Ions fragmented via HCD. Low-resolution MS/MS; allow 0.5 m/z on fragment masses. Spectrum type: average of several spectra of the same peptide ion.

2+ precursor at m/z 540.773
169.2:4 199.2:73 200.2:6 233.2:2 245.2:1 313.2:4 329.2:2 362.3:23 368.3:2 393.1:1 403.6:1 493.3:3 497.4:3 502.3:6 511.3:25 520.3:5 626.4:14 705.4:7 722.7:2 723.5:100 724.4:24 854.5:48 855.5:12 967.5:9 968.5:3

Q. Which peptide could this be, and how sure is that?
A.
1. ILMPDGSYGK - high

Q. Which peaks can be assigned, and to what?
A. 199.2 (a2); 362.3 (y7^2); 493.3 (y5-H2O); 511.3 (y5); 626.4 (y6); 705.4 (y7-H2O); 723.5 (y7); 724.4 (y7 M+1); 854.5 (y8); 855.5 (y8 M+1); 967.5 (y9); 968.5 (y9 M+1)

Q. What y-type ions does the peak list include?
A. y5, y6, y7, y8 and y9.

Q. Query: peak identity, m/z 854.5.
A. The ion at m/z 854.5 is y8, corresponding to the last 8 residues (MPDGSYGK), charge 1+.